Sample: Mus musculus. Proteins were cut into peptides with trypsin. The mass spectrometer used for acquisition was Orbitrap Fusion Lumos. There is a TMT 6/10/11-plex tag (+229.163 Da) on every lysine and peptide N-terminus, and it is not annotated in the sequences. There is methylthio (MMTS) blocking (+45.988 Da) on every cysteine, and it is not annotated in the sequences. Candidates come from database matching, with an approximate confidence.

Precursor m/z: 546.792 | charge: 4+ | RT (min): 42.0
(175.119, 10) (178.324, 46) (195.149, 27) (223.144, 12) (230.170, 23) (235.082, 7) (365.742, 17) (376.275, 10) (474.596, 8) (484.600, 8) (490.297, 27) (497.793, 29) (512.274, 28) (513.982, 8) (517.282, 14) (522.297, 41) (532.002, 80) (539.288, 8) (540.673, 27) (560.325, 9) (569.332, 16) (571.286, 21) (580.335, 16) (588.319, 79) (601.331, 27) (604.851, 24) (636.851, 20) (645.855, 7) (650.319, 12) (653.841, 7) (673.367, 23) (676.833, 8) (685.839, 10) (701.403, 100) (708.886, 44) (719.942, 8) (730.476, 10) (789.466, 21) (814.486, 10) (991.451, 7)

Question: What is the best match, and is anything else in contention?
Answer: ESAALLASAPM(+15.99)S(+79.97)PTKR (98%)

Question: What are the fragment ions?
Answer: 701.403 (b5), 588.319 (b4), 522.297 (p-H3PO4++++), 601.331 (y9-H3PO4++), 230.170 (cleaved tag), 571.286 (y7++), 636.851 (y10-H3PO4++), 365.742 (y4++), 517.282 (b3), 650.319 (y9++), 685.839 (y10++), 730.476 (y4), 814.486 (b6), 175.119 (y1), 560.325 (a4), 676.833 (y10-H2O++), 539.288 (y7-CH4SO++), 653.841 (y10-CH4SO++)

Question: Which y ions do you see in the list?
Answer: y1, y4, y7, y9 and y10.

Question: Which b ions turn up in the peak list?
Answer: b3, b4, b5 and b6.